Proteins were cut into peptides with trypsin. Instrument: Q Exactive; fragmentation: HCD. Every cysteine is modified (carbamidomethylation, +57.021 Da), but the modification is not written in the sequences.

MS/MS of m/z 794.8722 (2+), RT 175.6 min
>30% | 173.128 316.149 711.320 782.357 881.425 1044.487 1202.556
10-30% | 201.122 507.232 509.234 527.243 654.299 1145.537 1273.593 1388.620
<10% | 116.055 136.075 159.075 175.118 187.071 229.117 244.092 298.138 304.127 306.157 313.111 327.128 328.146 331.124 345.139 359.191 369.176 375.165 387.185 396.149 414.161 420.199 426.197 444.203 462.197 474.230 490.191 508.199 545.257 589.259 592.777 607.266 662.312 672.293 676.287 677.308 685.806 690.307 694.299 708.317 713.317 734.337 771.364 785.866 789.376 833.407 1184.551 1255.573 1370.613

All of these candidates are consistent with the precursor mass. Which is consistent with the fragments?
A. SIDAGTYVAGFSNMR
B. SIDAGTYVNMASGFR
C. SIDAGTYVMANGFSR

Choice A, SIDAGTYVAGFSNMR. Matched b and y fragment ions: 19 for A, 14 for B and 14 for C.

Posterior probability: 0.99
Matched peaks: 136.075: imm. Y | 159.075: internal-GT | 173.128: a2 | 175.118: y1 | 187.071: internal-DA | 201.122: b2 | 229.117: internal-ID | 244.092: internal-DAG | 298.138: b3-H2O | 306.157: y2 | 316.149: b3 | 345.139: internal-DAGT | 359.191: a4 | 369.176: b4-H2O | 387.185: b4 | 420.199: y3 | 426.197: b5-H2O | 444.203: b5 | 507.232: y4 | 527.243: b6-H2O | 545.257: b6 | 592.777: y11-H2O 2+ | 654.299: y5 | 685.806: y13-H2O 2+ | 690.307: b7-H2O | 694.299: y6-NH3 | 708.317: b7 | 711.320: y6 | 782.357: y7 | 785.866: parent-H2O 2+ | 789.376: b8-H2O | 881.425: y8 | 1044.487: y9 | 1145.537: y10 | 1184.551: y11-H2O | 1202.556: y11 | 1255.573: y12-H2O | 1273.593: y12 | 1370.613: y13-H2O | 1388.620: y13